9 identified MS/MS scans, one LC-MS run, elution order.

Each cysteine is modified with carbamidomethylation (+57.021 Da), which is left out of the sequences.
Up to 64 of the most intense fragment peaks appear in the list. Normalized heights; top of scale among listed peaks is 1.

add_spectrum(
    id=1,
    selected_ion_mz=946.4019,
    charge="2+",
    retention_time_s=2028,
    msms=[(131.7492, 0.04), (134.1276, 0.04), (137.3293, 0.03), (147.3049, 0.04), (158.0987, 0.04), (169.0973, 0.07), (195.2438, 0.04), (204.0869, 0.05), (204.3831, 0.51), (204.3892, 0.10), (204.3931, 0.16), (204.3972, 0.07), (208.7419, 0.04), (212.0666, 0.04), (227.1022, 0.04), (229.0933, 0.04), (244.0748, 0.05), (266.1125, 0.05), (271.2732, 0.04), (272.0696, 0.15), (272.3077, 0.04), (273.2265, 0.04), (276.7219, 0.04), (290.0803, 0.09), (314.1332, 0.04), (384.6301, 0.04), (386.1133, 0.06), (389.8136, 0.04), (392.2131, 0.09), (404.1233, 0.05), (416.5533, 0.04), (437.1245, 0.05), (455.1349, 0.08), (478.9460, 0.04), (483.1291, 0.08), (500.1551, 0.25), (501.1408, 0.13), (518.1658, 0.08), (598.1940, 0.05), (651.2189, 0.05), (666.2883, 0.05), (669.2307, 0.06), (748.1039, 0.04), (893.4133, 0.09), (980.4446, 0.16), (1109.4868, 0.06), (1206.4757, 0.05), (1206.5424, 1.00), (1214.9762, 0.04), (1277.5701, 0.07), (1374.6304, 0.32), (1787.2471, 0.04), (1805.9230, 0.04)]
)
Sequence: ECNNPAPESGGLNCTGSK (0.99)
Molecular formula: C73H118N24O31S2
Calculated monoisotopic mass: 1890.7836 Da
Error: +3.0 ppm
Intensity explained: 59%
Cleavages seen: 10 of 17
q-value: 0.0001
Precursor neutral mass: 1890.789 Da
Interpreted peaks:
  169.0973 int PA
  227.1022 int PE
  229.0933 int NN
  272.0696 b2-H2O+
  290.0803 b2+
  314.1332 int PES
  386.1133 b3-H2O+
  392.2131 y4+
  404.1233 b3+
  500.1551 b4-H2O+
  501.1408 b4-NH3+
  518.1658 b4+
  598.1940 b5-NH3+
  666.2883 y6+
  669.2307 b6-NH3+
  893.4133 y9+
  980.4446 y10+
  1109.4868 y11+
  1206.5424 y12+
  1277.5701 y13+
  1374.6304 y14+

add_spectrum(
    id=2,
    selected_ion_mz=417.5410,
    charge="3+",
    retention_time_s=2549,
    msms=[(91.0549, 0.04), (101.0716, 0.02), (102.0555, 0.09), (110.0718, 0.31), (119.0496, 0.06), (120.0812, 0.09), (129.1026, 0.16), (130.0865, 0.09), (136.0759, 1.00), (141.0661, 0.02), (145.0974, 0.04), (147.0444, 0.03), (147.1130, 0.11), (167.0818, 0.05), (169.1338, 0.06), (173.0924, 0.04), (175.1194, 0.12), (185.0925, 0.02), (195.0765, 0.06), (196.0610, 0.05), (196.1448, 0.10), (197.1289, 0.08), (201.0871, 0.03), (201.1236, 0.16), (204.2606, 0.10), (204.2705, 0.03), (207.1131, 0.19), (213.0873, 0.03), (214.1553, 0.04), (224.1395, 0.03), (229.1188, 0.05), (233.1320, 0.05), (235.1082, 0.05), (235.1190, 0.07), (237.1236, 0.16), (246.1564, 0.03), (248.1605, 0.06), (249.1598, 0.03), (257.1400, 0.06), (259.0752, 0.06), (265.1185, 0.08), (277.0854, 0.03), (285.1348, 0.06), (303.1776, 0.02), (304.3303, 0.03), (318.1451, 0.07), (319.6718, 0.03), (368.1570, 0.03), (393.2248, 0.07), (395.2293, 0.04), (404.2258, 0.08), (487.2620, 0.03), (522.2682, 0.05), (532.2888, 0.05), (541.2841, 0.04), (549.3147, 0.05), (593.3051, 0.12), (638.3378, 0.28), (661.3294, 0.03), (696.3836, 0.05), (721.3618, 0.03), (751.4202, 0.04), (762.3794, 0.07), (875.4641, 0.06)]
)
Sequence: VEM[+15.9949]LTEHFTK (0.99)
Molecular formula: C55H87N13O18S
Calculated monoisotopic mass: 1249.6013 Da
Error: -0.1 ppm
Intensity explained: 26%
Cleavages seen: 8 of 9
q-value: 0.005
Precursor neutral mass: 1249.601 Da
Interpreted peaks:
  102.0555 imm(E)
  110.0718 imm(H)
  120.0812 imm(F)
  129.1026 y1-H2O+
  130.0865 y1-NH3+
  147.1130 y1+
  201.1236 a2+
  229.1188 b2+
  248.1605 y2+
  368.1570 int TEH
  395.2293 y3+
  532.2888 y4+
  661.3294 y5+
  762.3794 y6+
  875.4641 y7+
Probably co-isolated: YATYLPHTAGR, charge 3, m/z 417.22; its peaks: y1+ 175.1194, b2+ 235.1082, y3+ 303.1776, y4+ 404.2258, y5+ 541.2841, y6+ 638.3378, y7+ 751.4202

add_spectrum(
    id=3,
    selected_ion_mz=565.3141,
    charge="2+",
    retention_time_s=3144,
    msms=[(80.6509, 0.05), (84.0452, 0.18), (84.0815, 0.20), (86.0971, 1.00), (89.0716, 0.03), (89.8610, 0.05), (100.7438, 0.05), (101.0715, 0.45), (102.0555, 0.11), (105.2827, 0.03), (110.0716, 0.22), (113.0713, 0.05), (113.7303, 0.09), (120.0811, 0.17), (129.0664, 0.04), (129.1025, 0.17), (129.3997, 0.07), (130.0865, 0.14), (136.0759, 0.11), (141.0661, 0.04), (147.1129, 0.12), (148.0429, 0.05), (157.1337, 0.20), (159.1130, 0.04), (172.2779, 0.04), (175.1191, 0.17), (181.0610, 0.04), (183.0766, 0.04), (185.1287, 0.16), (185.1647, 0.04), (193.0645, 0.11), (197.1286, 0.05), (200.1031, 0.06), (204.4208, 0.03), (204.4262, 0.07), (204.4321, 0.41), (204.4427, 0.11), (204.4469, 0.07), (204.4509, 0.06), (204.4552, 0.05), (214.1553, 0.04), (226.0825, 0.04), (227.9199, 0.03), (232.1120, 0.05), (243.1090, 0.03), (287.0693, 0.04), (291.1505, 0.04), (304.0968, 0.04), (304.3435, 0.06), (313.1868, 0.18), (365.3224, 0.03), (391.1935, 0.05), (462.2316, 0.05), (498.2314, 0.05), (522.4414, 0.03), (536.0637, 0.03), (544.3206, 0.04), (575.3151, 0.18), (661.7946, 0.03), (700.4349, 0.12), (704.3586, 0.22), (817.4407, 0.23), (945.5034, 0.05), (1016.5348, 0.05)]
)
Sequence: IAQLELASER (0.99)
Molecular formula: C48H84N14O17
Calculated monoisotopic mass: 1128.6139 Da
Error: -0.2 ppm
Intensity explained: 48%
Cleavages seen: 8 of 9
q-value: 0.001
Precursor neutral mass: 1128.614 Da
Interpreted peaks:
  84.0452 imm(E-H2O)
  86.0971 imm(L/I)
  101.0715 imm(Q)
  102.0555 imm(E)
  157.1337 a2+
  175.1191 y1+
  185.1287 b2+
  313.1868 b3+
  391.1935 y3+
  462.2316 y4+
  575.3151 y5+
  704.3586 y6+
  817.4407 y7+
  945.5034 y8+
  1016.5348 y9+

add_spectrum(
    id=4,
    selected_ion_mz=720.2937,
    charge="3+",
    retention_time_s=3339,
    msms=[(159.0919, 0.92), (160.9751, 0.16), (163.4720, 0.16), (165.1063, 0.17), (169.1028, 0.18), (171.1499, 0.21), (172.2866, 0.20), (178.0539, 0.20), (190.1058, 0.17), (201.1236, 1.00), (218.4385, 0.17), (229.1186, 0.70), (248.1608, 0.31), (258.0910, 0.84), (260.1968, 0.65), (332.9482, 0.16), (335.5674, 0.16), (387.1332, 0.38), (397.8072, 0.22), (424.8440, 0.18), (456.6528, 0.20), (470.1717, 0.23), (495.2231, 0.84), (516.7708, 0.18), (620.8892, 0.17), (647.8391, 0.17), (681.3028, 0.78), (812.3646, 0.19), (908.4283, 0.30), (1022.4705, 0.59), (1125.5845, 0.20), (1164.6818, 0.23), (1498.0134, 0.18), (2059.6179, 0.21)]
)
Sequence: VEPCETCTCNGGLWSCTK (0.90)
Molecular formula: C86H135N25O32S4
Calculated monoisotopic mass: 2157.8588 Da
Error: +0.2 ppm
Intensity explained: 57%
Cleavages seen: 6 of 17
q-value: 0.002
Precursor neutral mass: 2157.859 Da
Interpreted peaks:
  159.0919 imm(W)
  201.1236 a2+
  229.1186 b2+
  248.1608 y2+
  258.0910 int PC
  387.1332 int EPC
  495.2231 y4+
  681.3028 y5+
  908.4283 y8+
  1022.4705 y9+

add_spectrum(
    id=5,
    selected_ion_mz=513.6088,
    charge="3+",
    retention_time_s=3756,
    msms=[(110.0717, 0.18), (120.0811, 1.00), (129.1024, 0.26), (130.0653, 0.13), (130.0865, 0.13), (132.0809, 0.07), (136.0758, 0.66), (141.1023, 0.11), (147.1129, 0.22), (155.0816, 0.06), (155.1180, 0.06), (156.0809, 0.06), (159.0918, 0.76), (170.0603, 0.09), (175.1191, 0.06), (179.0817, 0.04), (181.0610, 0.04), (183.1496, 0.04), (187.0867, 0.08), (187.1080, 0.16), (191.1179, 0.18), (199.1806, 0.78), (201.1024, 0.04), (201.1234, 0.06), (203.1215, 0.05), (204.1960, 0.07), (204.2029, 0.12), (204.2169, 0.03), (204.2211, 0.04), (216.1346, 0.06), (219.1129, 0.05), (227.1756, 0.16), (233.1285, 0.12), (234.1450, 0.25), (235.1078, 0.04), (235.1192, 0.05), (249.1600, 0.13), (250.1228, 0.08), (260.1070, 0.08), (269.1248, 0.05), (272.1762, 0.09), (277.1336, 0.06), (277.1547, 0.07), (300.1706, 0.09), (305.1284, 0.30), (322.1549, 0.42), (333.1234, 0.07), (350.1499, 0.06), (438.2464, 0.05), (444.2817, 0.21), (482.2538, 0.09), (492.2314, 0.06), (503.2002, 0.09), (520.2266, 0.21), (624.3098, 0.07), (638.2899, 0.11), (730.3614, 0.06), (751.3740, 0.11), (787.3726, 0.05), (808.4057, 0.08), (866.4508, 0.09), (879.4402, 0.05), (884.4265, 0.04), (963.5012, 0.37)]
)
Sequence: LLWYPGNNHPISK (0.85) / LLWYPGNNHPLSK (0.10)
Molecular formula: C73H107N19O18
Calculated monoisotopic mass: 1537.8041 Da
Error: +0.3 ppm
Intensity explained: 55%
Cleavages seen: 6 of 12
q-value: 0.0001
Precursor neutral mass: 1537.805 Da
Interpreted peaks, assuming the first:
  110.0717 imm(H)
  129.1024 y1-H2O+
  130.0865 y1-NH3+
  136.0758 imm(Y)
  147.1129 y1+
  155.0816 int PG
  159.0918 imm(W)
  199.1806 a2+
  201.1234 int IS
  216.1346 y2-H2O+
  227.1756 b2+
  234.1450 y2+
  235.1192 int HP
  269.1248 int PGN
  272.1762 int LW-CO
  300.1706 int LW
  322.1549 int WY-CO
  350.1499 int WY
  444.2817 y4+
  482.2538 y9++
  520.2266 int PGNNH
  866.4508 y8+
  963.5012 y9+

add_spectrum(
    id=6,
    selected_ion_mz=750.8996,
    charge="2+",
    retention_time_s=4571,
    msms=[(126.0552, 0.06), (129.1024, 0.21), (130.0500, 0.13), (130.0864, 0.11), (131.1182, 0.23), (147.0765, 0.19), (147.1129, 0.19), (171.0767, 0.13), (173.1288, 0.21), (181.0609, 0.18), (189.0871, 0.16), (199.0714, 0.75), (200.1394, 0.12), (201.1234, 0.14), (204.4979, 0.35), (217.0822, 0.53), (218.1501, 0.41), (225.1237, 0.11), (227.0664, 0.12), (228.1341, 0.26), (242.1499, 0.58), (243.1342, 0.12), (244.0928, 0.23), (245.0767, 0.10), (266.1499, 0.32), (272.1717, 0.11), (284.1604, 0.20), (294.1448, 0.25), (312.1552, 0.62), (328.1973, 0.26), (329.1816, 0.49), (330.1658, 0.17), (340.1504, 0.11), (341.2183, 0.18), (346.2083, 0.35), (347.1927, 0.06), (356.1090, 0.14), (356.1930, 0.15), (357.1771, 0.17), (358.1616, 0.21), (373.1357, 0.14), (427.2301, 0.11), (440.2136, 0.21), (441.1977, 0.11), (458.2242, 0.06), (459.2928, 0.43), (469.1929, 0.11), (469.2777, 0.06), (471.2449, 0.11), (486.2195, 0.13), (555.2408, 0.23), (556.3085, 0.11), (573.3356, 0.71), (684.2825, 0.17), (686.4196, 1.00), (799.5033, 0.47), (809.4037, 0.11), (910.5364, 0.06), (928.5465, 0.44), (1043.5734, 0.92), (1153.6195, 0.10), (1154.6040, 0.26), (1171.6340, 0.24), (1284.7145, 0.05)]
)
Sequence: ESLQDEIINLQAK (0.99)
Molecular formula: C64H109N17O24
Calculated monoisotopic mass: 1499.7831 Da
Error: +1.0 ppm
Intensity explained: 82%
Cleavages seen: 11 of 12
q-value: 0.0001
Precursor neutral mass: 1499.785 Da
Interpreted peaks:
  129.1024 y1-H2O+
  130.0864 y1-NH3+
  147.1129 y1+
  189.0871 a2+
  199.0714 b2-H2O+
  200.1394 y2-H2O+
  201.1234 y2-NH3+
  217.0822 b2+
  218.1501 y2+
  225.1237 int EI-H2O
  227.0664 int DE-H2O
  228.1341 int IN
  242.1499 int LQ
  243.1342 int EI
  244.0928 int QD
  245.0767 int DE
  312.1552 b3-H2O+
  328.1973 y3-H2O+
  329.1816 y3-NH3+
  330.1658 b3+
  340.1504 int DEI-H2O
  341.2183 int IIN
  346.2083 y3+
  356.1930 int NLQ
  357.1771 int LQD
  358.1616 int DEI
  373.1357 int QDE
  427.2301 int NLQA
  440.2136 b4-H2O+
  441.1977 b4-NH3+
  458.2242 b4+
  459.2928 y4+
  469.2777 int INLQ
  471.2449 int DEII
  486.2195 int LQDE
  555.2408 b5-H2O+
  556.3085 y5-NH3+
  573.3356 y5+
  684.2825 b6-H2O+
  686.4196 y6+
  799.5033 y7+
  910.5364 y8-H2O+
  928.5465 y8+
  1043.5734 y9+
  1153.6195 y10-H2O+
  1154.6040 y10-NH3+
  1171.6340 y10+
  1284.7145 y11+

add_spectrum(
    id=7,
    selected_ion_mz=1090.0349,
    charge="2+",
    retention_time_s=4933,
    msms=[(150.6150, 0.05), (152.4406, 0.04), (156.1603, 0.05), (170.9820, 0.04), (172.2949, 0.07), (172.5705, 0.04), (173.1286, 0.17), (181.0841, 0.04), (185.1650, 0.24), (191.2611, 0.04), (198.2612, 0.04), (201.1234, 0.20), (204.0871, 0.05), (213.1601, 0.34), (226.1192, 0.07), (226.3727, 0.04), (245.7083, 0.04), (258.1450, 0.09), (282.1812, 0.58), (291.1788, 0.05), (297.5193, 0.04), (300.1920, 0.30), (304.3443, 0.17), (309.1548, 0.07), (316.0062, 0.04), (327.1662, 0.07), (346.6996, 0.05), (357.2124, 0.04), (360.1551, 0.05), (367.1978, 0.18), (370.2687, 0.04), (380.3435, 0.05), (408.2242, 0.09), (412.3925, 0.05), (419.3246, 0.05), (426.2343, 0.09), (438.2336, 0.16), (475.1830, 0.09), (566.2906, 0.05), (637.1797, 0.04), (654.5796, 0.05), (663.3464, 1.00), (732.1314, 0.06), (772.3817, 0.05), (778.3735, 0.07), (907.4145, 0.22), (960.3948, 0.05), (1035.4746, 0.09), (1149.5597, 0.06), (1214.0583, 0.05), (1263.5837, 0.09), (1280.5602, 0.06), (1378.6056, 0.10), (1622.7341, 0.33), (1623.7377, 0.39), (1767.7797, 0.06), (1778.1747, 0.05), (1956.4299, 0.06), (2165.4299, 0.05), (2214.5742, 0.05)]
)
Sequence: VVSIGSPFEDLQEDPQAGYK (0.90)
Molecular formula: C97H147N23O34
Calculated monoisotopic mass: 2178.0481 Da
Error: +3.3 ppm
Intensity explained: 41%
Cleavages seen: 8 of 19
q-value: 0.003
Precursor neutral mass: 2178.055 Da
Interpreted peaks:
  258.1450 int SIG
  282.1812 int VSI-H2O
  300.1920 int VSI
  357.2124 int VSIG
  367.1978 y3+
  438.2336 y4+
  566.2906 y5+
  663.3464 y6+
  778.3735 y7+
  907.4145 y8+
  1035.4746 y9+
  1263.5837 y11+

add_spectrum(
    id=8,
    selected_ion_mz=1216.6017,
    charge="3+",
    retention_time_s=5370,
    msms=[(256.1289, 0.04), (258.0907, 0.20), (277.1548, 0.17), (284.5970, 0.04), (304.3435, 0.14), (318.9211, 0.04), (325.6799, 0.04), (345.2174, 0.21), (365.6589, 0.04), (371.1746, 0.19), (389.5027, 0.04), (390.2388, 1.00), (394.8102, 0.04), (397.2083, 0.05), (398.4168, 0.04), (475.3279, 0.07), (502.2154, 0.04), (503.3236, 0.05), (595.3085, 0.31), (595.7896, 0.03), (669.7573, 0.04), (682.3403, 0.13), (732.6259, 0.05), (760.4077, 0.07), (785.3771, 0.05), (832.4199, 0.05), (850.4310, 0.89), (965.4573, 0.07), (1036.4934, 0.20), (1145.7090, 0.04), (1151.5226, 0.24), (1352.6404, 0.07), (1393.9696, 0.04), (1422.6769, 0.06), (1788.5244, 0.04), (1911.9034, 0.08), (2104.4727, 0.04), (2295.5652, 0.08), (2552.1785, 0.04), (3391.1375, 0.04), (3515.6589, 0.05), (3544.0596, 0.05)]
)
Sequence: LLYLPCIYANTGTEKPDYLATVDADPASPTYSK (0.85)
Molecular formula: C165H251N37O54S
Calculated monoisotopic mass: 3646.7753 Da
Error: +2.2 ppm
Intensity explained: 73%
Cleavages seen: 11 of 32
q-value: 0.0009
Precursor neutral mass: 3646.783 Da
Interpreted peaks:
  256.1289 int PAS
  258.0907 int PC
  277.1548 int LY
  371.1746 int LPC
  390.2388 b3+
  397.2083 y3+
  475.3279 a4+
  503.3236 b4+
  595.3085 y5+
  682.3403 y6+
  760.4077 b6+
  832.4199 y8-H2O+
  850.4310 y8+
  965.4573 y9+
  1036.4934 y10+
  1151.5226 y11+
  1422.6769 y14+

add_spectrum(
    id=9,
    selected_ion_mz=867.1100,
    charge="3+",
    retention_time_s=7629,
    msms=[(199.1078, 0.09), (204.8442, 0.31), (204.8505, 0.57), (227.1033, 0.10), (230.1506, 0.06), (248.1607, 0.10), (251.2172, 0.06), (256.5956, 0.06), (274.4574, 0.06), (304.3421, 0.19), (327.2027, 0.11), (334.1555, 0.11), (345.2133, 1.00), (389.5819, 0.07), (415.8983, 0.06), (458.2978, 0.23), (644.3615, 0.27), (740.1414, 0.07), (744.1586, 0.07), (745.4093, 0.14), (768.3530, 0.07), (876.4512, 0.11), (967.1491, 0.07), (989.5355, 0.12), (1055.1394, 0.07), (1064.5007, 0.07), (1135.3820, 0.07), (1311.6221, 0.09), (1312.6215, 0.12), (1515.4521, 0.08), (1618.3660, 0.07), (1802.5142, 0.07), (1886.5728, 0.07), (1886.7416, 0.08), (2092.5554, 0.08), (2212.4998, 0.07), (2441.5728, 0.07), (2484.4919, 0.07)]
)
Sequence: ANGGEEPLPEGIFWLLMTGEIPTK (0.90)
Molecular formula: C119H183N27O36S
Calculated monoisotopic mass: 2598.3040 Da
Error: +1.6 ppm
Intensity explained: 53%
Cleavages seen: 9 of 23
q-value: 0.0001
Precursor neutral mass: 2598.308 Da
Interpreted peaks:
  199.1078 int PT
  227.1033 int EP
  230.1506 y2-H2O+
  248.1607 y2+
  327.2027 y3-H2O+
  334.1555 int FW
  345.2133 y3+
  458.2978 y4+
  644.3615 y6+
  745.4093 y7+
  768.3530 b8+
  876.4512 y8+
  989.5355 y9+
  1311.6221 b13+
  1312.6215 b13+ M+1

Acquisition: The protease used was trypsin. The measurements were made on Q Exactive.